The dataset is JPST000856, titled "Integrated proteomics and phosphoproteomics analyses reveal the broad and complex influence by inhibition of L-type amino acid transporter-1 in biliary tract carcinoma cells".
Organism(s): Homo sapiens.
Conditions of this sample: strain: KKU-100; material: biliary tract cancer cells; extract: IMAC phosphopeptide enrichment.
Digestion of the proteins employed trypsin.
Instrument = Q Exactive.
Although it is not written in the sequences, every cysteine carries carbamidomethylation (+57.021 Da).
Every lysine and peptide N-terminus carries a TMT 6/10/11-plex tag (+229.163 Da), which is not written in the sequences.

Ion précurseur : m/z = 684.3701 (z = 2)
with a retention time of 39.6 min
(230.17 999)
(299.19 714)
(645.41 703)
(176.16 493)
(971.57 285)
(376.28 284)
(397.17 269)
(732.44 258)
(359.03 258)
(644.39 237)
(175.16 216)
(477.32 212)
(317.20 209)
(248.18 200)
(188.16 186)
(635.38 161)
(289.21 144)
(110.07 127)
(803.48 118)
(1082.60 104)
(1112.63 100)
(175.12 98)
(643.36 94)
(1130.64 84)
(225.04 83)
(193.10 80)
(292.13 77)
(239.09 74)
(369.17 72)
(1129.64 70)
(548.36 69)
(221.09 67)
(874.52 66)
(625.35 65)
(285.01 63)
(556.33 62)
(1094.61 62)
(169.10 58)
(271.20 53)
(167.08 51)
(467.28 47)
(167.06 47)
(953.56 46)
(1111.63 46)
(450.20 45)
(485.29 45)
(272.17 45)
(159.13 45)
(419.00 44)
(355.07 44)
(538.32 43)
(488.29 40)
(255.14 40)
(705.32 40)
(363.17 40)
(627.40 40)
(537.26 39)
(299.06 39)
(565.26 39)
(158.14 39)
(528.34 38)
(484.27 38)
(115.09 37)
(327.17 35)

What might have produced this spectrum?
S(+79.97)PAASPATK
Confidence: 99%

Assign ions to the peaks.
376.28 is y1; 477.32 is y2; 548.36 is y3; 645.41 is y4; 732.44 is y5; 803.48 is y6; 874.52 is y7; 971.57 is y8; 397.17 is b1; 565.26 is b3; 627.40 is y4-H2O; 953.56 is y8-H2O; 467.28 is b3-H3PO4; 538.32 is b4-H3PO4; 625.35 is b5-H3PO4; 705.32 is b5-H2O; 369.17 is a1; 537.26 is a3; 635.38 is precursor-H3PO4 2+; 327.17 is internal PAAS; 230.17 is cleaved tag

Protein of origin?
MICAL-like protein 1 (MICALL1, Q8N3F8), residues 640 to 648.

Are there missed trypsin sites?
No site was missed.